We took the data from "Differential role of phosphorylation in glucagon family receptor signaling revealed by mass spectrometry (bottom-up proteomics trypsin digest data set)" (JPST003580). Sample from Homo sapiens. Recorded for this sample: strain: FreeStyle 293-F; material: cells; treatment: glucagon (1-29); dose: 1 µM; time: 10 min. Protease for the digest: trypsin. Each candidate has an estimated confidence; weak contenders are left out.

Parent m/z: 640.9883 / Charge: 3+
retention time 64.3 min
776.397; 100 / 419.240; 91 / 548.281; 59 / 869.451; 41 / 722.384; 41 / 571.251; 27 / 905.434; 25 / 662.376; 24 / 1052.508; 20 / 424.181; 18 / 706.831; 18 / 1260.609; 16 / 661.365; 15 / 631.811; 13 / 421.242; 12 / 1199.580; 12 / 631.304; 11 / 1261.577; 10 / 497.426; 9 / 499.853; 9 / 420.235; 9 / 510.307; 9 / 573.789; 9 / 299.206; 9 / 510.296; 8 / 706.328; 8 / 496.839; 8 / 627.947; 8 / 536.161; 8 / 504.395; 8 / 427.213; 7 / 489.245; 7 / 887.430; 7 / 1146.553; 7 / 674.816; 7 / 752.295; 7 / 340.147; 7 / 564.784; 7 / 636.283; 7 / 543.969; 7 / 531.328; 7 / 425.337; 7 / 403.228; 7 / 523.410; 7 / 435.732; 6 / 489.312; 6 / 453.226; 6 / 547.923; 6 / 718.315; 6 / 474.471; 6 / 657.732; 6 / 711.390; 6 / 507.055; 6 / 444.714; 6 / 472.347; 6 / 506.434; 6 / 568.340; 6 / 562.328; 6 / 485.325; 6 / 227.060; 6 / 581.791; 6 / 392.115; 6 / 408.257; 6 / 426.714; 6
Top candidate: [Carbamidomethyl]-KIPNPDFFEDLEPFR
P(correct): 0.55
Alternatives: K[Carbamidomethyl]IPNPDFFEDLEPFR (0.10)
The fragments leave the site open.
Precursor neutral mass: 1919.943 Da
Interpreted peaks (first sequence):
419.240,y3
548.281,y4
661.365,y5
776.397,y6
905.434,y7
453.226,y7(2+)
1052.508,y8
1199.580,y9
706.328,y11(2+)
299.206,b2
510.307,b4
722.384,b6
869.451,b7
1260.609,b10
887.430,y7-H2O
444.714,y7-NH3(2+)
426.714,b7-NH3(2+)
424.181,internal PNPD
571.251,internal PNPDF
718.315,internal PNPDFF